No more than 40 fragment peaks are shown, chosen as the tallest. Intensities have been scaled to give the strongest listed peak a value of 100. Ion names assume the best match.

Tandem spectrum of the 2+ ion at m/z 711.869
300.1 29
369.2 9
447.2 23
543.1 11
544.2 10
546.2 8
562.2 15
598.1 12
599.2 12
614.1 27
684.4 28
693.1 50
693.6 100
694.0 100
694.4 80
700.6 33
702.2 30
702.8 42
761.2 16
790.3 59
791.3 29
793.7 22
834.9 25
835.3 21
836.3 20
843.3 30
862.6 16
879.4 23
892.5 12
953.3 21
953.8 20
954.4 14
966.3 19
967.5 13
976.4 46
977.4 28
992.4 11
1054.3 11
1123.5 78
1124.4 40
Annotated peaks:
ion	m/z
y7	790.3
y8	976.4
y9	1123.5
y9²⁺	562.2
b2	300.1
b3	447.2
b6	761.2
p-H2O²⁺	702.8
y7 iso1	791.3
y8 iso1	977.4
y9 iso1	1124.4
Candidate peptides:
- LWFWGATWISR	near certain
PTMs: none
Chemical formula: C72H95N17O14
Theoretical neutral mass: 1421.7244 Da
Matched intensity: 34%
Organism: Saccharomyces cerevisiae
Residues whose order the peaks leave open: L1-W2, G5-A6, T7-R11

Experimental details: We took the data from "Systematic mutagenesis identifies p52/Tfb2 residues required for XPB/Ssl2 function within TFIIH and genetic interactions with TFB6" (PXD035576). Origin (species): Saccharomyces cerevisiae. The peptides result from digestion with trypsin. The measurements were made on Orbitrap Eclipse. Fragments were measured at unit resolution, so match them within 0.5 m/z.